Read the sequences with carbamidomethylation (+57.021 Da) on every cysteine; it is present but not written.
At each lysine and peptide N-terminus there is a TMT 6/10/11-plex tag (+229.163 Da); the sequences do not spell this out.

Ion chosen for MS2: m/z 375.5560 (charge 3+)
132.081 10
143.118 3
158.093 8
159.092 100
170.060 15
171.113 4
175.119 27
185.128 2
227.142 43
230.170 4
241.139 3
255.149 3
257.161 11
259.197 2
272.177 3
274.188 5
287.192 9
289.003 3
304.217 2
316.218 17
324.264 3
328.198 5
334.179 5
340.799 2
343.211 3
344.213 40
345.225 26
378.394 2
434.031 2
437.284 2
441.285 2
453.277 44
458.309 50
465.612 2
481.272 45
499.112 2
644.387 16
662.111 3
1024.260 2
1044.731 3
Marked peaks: y1 (175.119), y2 (274.188), y3 (345.225), y4 (458.309), y5 (644.387), b1 (287.192), b2 (344.213), b3 (481.272), b3^2+ (241.139), b4^2+ (334.179), y1-NH3 (158.093), y2-NH3 (257.161), y3-NH3 (328.198), y4-NH3 (441.285), a1 (259.197), a2 (316.218), a3 (453.277), int(AV-CO) (143.118), int(AV) (171.113), int(LA) (185.128), immonium W (159.092), tag ion (230.170)
Leading candidate: GGHWLAVR [firm]
Mods: only the fixed ones
Backbone bonds with an ion: 7 of 7
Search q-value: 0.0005
Organism: Homo sapiens
Observed mass: 1123.646 Da

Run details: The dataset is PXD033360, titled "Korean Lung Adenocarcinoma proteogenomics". Sampled organism(s): Homo sapiens. Experimental condition: material: lung tissue; clinical group: never-smoker lung adenocarcinoma without EGFR or ALK alteration; extract: tryptic peptides, high-pH reversed-phase fraction, global proteome; fraction: 12. Protease: trypsin. Fragmentation was carried out by HCD, with Q Exactive as the instrument.